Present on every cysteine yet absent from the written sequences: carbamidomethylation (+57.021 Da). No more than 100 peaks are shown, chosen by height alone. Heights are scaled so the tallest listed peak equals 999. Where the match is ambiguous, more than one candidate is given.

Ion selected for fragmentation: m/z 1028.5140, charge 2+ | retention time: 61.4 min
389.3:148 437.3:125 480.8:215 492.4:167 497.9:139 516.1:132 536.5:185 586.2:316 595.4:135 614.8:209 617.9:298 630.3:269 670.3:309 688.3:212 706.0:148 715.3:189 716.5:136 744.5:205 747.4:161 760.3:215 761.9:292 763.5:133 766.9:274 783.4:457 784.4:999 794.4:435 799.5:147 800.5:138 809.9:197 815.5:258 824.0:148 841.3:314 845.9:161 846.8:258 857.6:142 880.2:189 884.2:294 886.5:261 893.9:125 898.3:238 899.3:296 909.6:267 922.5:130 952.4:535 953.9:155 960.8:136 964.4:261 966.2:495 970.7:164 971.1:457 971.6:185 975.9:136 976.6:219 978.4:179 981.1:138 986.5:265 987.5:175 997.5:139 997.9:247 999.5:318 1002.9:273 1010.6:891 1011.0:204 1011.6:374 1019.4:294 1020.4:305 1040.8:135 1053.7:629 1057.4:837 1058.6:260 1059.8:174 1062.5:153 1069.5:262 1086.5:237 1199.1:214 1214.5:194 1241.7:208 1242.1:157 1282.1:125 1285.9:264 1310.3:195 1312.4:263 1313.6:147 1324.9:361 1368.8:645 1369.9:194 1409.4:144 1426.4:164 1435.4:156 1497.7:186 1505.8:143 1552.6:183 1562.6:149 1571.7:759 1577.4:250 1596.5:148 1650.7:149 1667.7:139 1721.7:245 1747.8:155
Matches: {"DLKESDSDLTHANAVATIR": "near certain"}
PTMs: none
Formula: C85H142N26O33
Theoretical neutral mass: 2055.0233 Da
Precursor mass error: -4.8 ppm
Matched intensity: 22%
Protein: Acetyl-CoA carboxylase (AB1Y20_014521, A0AB34IBJ9)
Location: 2106-2124
Precursor neutral mass: 2055.013 Da
Residues the ladder does not order: L2-D6, S7-L9, V15-A16, T17-R19
Identified fragments: {"389.3": "y3", "630.3": "y6", "744.5": "y7", "815.5": "y8", "952.4": "y9", "1053.7": "y10", "1368.8": "y13", "971.1": "y18 2+", "688.3": "b6", "1241.7": "b11", "1497.7": "b14", "1667.7": "b16", "670.3": "b6-H2O", "986.5": "b9-NH3", "1086.5": "b10-H2O", "747.4": "a7", "1020.4": "precursor-NH3 2+", "987.5": "b9-NH3 iso1", "1369.9": "y13 iso1"}

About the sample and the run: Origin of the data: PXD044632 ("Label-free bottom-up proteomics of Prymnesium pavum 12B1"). Species of origin: Prymnesium parvum. The proteins had been digested by trypsin. Fragmentation was carried out by CID, with Orbitrap Fusion as the instrument. The fragment scans are low resolution (about ±0.5 m/z).